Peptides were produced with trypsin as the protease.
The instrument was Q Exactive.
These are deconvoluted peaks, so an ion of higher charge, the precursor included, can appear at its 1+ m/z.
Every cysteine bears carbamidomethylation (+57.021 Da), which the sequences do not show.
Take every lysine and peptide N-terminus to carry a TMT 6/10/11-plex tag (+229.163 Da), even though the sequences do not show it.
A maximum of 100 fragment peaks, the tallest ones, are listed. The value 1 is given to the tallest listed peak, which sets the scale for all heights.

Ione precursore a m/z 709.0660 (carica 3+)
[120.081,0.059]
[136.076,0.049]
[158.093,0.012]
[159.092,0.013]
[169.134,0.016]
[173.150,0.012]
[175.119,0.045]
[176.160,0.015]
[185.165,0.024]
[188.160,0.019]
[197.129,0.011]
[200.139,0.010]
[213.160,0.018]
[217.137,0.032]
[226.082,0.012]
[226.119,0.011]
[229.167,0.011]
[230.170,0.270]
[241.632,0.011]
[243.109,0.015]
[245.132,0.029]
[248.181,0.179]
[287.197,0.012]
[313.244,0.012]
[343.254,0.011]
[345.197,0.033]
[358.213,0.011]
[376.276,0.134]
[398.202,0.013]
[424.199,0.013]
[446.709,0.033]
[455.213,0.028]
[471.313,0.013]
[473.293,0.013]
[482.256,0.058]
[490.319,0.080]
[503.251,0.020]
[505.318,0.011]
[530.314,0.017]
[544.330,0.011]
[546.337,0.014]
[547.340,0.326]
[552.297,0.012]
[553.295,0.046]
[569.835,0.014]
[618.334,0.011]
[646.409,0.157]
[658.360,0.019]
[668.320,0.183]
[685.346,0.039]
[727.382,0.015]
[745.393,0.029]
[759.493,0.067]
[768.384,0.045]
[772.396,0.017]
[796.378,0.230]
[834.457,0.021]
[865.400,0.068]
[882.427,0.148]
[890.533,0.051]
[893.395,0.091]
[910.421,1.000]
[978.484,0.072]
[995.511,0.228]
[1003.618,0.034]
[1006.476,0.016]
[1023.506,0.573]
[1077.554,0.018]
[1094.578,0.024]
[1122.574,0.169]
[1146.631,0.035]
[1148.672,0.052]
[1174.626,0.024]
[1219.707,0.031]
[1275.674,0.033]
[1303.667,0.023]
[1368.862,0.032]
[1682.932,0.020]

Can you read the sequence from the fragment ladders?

The precursor, m/z 709.0660 with charge state 3+, has neutral mass 2124.176 Da.

y series, read from the C-terminus, beginning at water plus a proton (19.018):
y1 376.276: +357.258 = K(+229.16)
y2 490.319: +114.043 = N
y3 547.340: +57.021 = G
y4 646.409: +99.069 = V
y5 759.493: +113.084 = L/I
y6 890.533: +131.040 = M
y7 1003.618: +113.085 = L/I
Step from the final y ion to the whole peptide (MH+): 1121.57 = a gap that this step does not resolve

b ladder (N-terminus first), start = proton (1.007):
b1 345.197: +344.190 = D with the terminal +229.16
b2 482.256: +137.059 = H
b3 553.295: +71.039 = A
b4 668.320: +115.025 = D
b5 796.378: +128.058 = Q
b6 910.421: +114.043 = N
b7 1023.506: +113.085 = L/I
b8 1122.574: +99.068 = V

Peptide: DHADQNIVIMLVGNK | calculated mass: 2124.177 Da. The ladders do not distinguish L from I.

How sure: 99%
Peak assignments:
b6: 910.42
b7: 1023.51
y3: 547.34
intact tag: 230.17
b5: 796.38
a7: 995.51
b4: 668.32
b8: 1122.57
y4: 646.41
a6: 882.43
y1: 376.28
b6-17: 893.40
y2: 490.32
y5: 759.49
b2: 482.26
y6: 890.53
b3: 553.30
a5: 768.38
y7: 1003.62
b1: 345.20
b6-18^2: 446.71
internal IM-28: 217.14
internal IM: 245.13
internal IV-28: 185.17
a8: 1094.58
b7-18^2: 503.25
internal IV: 213.16
y3-17: 530.31
b7-17: 1006.48
internal QN: 243.11
y2-17: 473.29
b9^2: 618.33
b2^2: 241.63